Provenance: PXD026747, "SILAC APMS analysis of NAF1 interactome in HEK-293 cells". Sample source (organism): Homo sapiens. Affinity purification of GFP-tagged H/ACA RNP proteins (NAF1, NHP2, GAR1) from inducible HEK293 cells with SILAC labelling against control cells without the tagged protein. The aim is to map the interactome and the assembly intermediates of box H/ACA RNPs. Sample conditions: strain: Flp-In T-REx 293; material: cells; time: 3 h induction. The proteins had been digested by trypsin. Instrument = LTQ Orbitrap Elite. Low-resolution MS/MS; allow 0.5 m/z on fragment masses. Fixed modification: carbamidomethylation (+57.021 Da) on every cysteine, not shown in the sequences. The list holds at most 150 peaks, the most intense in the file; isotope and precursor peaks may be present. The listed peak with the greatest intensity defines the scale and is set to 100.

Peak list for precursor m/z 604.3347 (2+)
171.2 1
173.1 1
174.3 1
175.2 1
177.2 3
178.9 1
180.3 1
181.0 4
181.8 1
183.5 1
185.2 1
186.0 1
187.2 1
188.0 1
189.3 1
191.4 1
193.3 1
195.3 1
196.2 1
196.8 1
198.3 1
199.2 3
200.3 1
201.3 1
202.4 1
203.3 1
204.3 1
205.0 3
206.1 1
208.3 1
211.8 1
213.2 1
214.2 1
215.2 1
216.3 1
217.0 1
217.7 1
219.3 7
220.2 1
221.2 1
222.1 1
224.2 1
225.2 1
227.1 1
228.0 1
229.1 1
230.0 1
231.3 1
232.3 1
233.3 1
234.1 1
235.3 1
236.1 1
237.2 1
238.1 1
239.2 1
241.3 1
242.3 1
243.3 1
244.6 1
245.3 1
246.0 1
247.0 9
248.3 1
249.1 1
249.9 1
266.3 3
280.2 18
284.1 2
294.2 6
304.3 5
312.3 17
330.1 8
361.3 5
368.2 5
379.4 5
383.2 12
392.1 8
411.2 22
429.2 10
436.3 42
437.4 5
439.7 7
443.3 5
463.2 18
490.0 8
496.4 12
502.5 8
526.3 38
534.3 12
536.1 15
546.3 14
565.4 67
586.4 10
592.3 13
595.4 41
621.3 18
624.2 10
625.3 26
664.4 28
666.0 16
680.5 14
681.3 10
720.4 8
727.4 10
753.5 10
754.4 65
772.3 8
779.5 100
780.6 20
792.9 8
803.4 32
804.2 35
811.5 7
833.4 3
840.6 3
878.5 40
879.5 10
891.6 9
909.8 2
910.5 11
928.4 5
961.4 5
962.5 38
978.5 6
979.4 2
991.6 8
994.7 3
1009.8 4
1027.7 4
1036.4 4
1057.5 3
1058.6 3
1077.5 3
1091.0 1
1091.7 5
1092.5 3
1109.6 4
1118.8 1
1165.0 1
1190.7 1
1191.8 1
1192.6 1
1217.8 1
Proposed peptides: {"ESIVDVEGVVR[+6.0201]": "firm, 99%"}
Chemical formula: C45[13C]6H88N14O19
Mass error: -0.2 ppm
Explained intensity: 57%
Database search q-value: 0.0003
From protein: Aspartate--tRNA ligase, cytoplasmic (DARS1, P14868)
Protein positions: 111-121
Precursor neutral mass: 1206.655 Da
Residues the ladder does not order: E1-S2
Fragment ions:
181.0 y1
199.2 b2-H2O
280.2 y2
312.3 b3-H2O
330.1 b3
361.3 y3-H2O
379.4 y3
411.2 b4-H2O
429.2 b4
436.3 y4
437.4 y4 13C
439.7 y8(2+)
496.4 y9(2+)
526.3 b5-H2O
565.4 y5
595.4 p-H2O(2+)
625.3 b6-H2O
664.4 y6
754.4 b7-H2O
772.3 b7
779.5 y7
780.6 y7 13C
811.5 b8-H2O
878.5 y8
879.5 y8 13C
910.5 b9-H2O
928.4 b9
991.6 y9